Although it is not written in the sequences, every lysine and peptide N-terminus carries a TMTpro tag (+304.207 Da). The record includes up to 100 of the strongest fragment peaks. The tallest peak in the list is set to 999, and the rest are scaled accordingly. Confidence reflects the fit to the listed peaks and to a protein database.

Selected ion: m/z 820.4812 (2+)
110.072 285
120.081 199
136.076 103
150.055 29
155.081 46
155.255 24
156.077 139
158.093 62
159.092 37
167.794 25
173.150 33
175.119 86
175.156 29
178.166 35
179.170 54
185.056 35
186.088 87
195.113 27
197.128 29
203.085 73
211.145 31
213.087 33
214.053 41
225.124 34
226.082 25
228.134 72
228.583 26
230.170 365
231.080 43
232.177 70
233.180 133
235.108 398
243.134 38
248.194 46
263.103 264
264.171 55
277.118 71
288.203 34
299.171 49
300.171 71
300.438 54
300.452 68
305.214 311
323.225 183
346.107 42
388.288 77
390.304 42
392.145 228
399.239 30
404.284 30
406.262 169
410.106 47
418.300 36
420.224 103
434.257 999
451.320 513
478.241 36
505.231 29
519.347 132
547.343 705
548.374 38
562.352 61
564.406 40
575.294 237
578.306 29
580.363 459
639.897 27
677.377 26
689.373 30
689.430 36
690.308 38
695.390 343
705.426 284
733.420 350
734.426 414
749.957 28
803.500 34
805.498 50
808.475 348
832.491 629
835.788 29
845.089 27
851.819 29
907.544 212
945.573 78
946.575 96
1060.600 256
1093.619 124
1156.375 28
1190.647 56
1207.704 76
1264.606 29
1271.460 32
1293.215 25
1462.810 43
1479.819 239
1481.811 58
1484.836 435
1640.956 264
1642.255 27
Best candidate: ELWVIDEK
Confidence: 99%
Molecular formula: C64[13C]14H124N12[15N]4O21
Theoretical neutral mass: 1638.9478 Da
Matched intensity: 48%
Bonds covered: 7 of 7
Measured neutral mass: 1638.948 Da
Assignments: 451.320 y1, 580.363 y2, 695.390 y3, 808.475 y4, 907.544 y5, 1093.619 y6, 434.257 b1, 547.343 b2, 733.420 b3, 832.491 b4, 945.573 b5, 1060.600 b6, 562.352 y2-H2O, 677.377 y3-H2O, 406.262 a1, 519.347 a2, 705.426 a3, 300.171 int(LW), 399.239 int(LWV), 159.092 immonium W, 305.214 cleaved tag

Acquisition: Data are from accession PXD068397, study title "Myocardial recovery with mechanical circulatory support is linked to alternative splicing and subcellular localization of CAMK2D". Origin (species): Homo sapiens. Proteolysis was carried out with trypsin. The experiment used Q Exactive HF-X as its mass spectrometer. Peaks come from MaxQuant's processed lists, in which most multiply charged fragments are given as 1+.